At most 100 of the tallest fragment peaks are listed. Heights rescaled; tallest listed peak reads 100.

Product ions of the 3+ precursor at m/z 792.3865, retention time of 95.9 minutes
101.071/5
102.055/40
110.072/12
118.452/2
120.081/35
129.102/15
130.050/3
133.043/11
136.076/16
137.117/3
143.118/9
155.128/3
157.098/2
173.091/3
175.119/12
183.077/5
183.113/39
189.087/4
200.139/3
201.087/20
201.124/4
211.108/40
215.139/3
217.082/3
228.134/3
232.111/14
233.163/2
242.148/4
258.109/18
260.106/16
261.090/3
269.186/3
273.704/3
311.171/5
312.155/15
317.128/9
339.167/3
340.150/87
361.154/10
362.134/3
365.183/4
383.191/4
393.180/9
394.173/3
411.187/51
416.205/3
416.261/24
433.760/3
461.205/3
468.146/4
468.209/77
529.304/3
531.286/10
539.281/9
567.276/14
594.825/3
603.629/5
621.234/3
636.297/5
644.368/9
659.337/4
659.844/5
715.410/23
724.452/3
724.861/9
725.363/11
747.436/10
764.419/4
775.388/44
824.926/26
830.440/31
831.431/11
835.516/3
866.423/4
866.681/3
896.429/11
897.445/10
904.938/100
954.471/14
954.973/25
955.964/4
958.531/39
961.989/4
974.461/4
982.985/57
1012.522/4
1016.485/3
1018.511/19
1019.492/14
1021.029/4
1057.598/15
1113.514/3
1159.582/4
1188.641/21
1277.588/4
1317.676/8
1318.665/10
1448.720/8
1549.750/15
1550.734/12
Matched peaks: 101.071 [immonium Q]; 102.055 [immonium E]; 129.102 [int GV-CO]; 133.043 [immonium C(cam)]; 157.098 [int GV]; 173.091 [int EA-CO]; 175.119 [y1+]; 183.077 [int EA-H2O]; 183.113 [a2+]; 201.087 [int EA]; 201.124 [int VT]; 211.108 [b2+]; 228.134 [int AGV]; 232.111 [int VC(+57.02)-CO]; 242.148 [int QL]; 258.109 [int EAG]; 260.106 [int VC(+57.02)]; 261.090 [int ME]; 312.155 [a3+]; 317.128 [int GVC(+57.02)]; 340.150 [b3+]; 361.154 [int C(+57.02)VT]; 383.191 [a4+]; 393.180 [b4-H2O+]; 411.187 [b4+]; 416.261 [y3+]; 461.205 [int VTME]; 468.209 [b5+]; 529.304 [y9++]; 531.286 [y4+]; 539.281 [a6+]; 567.276 [b6+]; 594.825 [y10++]; 644.368 [y5+]; 659.337 [y11++]; 659.844 [y11++ isotope]; 715.410 [y6+]; 724.861 [y12++]; 725.363 [y12++ isotope]; 775.388 [y13++]; 824.926 [y14++]; 830.440 [y7+]; 896.429 [y15-NH3++]; 904.938 [y15++]; 954.471 [y16++]; 954.973 [y16++ isotope]; 958.531 [y8+]; 974.461 [y17-NH3++]; 982.985 [y17++]; 1018.511 [y18++]; 1057.598 [y9+]; 1188.641 [y10+]; 1317.676 [y11+]; 1448.720 [y12+]
ID: (-17.03)-QVEAGVC(+57.02)VTMEMVKDALDQLR
Chance of being right: 0.99
Not ruled out: n/a
Formula: C99H167N27O34S3
Calculated mass: 2374.1331 Da
Precursor error: +1.9 ppm
Source protein: Cilia- and flagella-associated protein 298 (CFAP298, P57076)
Location: 127-147
Precursor neutral mass: 2374.138 Da
Order taken from the database: Q1-V2, Q19-L20

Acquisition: The sample derives from Homo sapiens. Sample conditions: extract: whole proteome; method: triplex SILAC (light/medium/heavy), basic reversed-phase fractionation, Q Exactive; silac mix: light DMSO, medium lenalidomide 1 uM, heavy lenalidomide 10 uM; fraction: 02. Digestion of the proteins employed trypsin. Fragmented by HCD.